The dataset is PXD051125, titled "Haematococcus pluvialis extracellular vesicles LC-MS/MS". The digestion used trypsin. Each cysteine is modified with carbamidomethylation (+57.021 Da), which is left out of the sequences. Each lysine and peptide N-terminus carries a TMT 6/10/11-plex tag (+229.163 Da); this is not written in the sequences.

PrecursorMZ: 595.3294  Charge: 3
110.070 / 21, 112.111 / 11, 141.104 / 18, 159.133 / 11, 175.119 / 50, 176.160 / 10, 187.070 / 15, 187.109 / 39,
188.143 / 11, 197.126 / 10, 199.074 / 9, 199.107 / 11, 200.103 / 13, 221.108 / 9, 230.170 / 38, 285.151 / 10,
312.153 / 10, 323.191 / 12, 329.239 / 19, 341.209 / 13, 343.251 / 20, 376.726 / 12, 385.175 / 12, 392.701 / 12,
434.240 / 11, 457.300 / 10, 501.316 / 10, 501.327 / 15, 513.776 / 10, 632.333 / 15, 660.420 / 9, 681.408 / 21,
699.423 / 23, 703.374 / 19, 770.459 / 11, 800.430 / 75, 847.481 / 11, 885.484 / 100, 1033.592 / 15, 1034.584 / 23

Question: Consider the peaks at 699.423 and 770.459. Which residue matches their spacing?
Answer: gap=71.036; residue=alanine (A); residue mass=71.037

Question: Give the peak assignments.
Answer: y1 = 175.12; int AD = 187.07; int VP = 197.13; int TP = 199.11; int AQ = 200.10; cleaved tag = 230.17; int DVP = 312.15; b1 = 329.24; int PTAD = 385.18; b3 = 501.33; y5 = 632.33; b5-H2O = 681.41; b5 = 699.42; y6 = 703.37; b6 = 770.46; y7 = 800.43; b7 = 885.48

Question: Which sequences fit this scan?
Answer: VATPTADVPAQITDR, confident

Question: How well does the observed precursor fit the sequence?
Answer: By calculation the m/z is 595.3299, which means an error of -0.8 ppm.

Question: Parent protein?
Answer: Uncharacterized protein (HaLaN_06878, A0A699YXV8, Haematococcus lacustris), residues 190 to 204.

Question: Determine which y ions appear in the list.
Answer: y1, y5, y6 and y7.